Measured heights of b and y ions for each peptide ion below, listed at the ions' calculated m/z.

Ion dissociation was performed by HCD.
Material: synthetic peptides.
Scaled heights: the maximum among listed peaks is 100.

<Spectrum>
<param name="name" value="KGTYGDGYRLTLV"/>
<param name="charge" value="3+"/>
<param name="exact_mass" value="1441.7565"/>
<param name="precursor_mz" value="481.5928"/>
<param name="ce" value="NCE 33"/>
<peak_mz>118.086 186.124 231.170 287.171 450.235 497.272 499.738 507.256 556.280 606.804 622.283 663.346 679.305 821.488 842.368 1111.553 1212.601</peak_mz>
<RelativeIntensity>100 10 14 5 7 1 21 5 16 89 8 33 1 2 1 1 2</RelativeIntensity>
<assignment>"y(1)+" "b(2)+" "y(2)+" "b(3)+" "b(4)+" "y(9)++" "b(9)++" "b(5)+" "b(10)++" "b(11)++" "b(6)+" "b(12)++" "b(7)+" "y(7)+" "b(8)+" "b(10)+" "b(11)+"</assignment>
</Spectrum>

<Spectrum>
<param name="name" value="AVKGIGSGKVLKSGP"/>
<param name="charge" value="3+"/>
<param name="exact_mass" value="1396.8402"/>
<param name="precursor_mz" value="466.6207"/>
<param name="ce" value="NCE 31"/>
<peak_mz>116.071 171.113 173.092 260.124 299.208 300.689 356.229 364.737 388.219 393.248 399.745 436.764 449.279 465.274 469.313 501.303 505.821 521.816 526.335 550.327 569.869 600.372 613.385 614.375 641.896 663.909 728.466 785.488 798.483 872.520 929.541 1010.636 1099.647</peak_mz>
<RelativeIntensity>26 22 15 10 5 3 11 5 19 3 2 3 4 18 4 32 1 6 2 74 1 22 3 100 1 4 4 3 4 2 7 1 3</RelativeIntensity>
<assignment>"y(1)+" "b(2)+" "y(2)+" "y(3)+" "b(3)+" "y(6)++" "b(4)+" "y(7)++" "y(4)+" "y(8)++" "b(9)++" "y(9)++" "b(10)++" "y(10)++" "b(5)+" "y(5)+" "b(11)++" "y(11)++" "b(6)+" "y(12)++" "b(12)++" "y(6)+" "b(13)++" "y(13)++" "b(14)++" "y(14)++" "y(7)+" "y(8)+" "b(9)+" "y(9)+" "y(10)+" "b(11)+" "y(12)+"</assignment>
</Spectrum>

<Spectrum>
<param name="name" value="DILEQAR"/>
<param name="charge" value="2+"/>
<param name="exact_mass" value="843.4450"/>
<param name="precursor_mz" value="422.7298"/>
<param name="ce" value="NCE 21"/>
<peak_mz>175.119 229.118 246.156 308.674 342.202 365.216 374.215 471.245 503.257 599.304 616.341 670.341</peak_mz>
<RelativeIntensity>1 35 3 19 5 1 12 1 35 1 100 1</RelativeIntensity>
<assignment>"y(1)+" "b(2)+" "y(2)+" "y(5)++" "b(3)+" "y(6)++" "y(3)+" "b(4)+" "y(4)+" "b(5)+" "y(5)+" "b(6)+"</assignment>
</Spectrum>

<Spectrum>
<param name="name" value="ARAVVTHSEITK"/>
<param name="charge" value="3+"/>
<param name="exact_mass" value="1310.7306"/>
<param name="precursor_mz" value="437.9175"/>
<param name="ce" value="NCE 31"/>
<peak_mz>147.113 248.160 357.693 368.217 398.251 408.217 411.733 476.254 490.287 497.319 532.796 577.319 598.367 714.378</peak_mz>
<RelativeIntensity>100 15 18 28 21 15 24 93 11 36 17 49 40 25</RelativeIntensity>
<assignment>"y(1)+" "y(2)+" "y(6)++" "b(7)++" "b(4)+" "y(7)++" "b(8)++" "b(9)++" "y(4)+" "b(5)+" "b(10)++" "y(5)+" "b(6)+" "y(6)+"</assignment>
</Spectrum>

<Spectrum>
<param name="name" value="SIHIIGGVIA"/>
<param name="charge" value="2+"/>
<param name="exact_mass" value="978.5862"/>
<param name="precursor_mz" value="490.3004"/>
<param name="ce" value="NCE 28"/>
<peak_mz>203.139 338.182 339.700 389.235 445.777 451.266 564.350 621.372 678.393 777.462 890.546</peak_mz>
<RelativeIntensity>29 6 1 5 1 12 10 3 26 100 4</RelativeIntensity>
<assignment>"y(2)+" "b(3)+" "b(7)++" "b(8)++" "b(9)++" "b(4)+" "b(5)+" "b(6)+" "b(7)+" "b(8)+" "b(9)+"</assignment>
</Spectrum>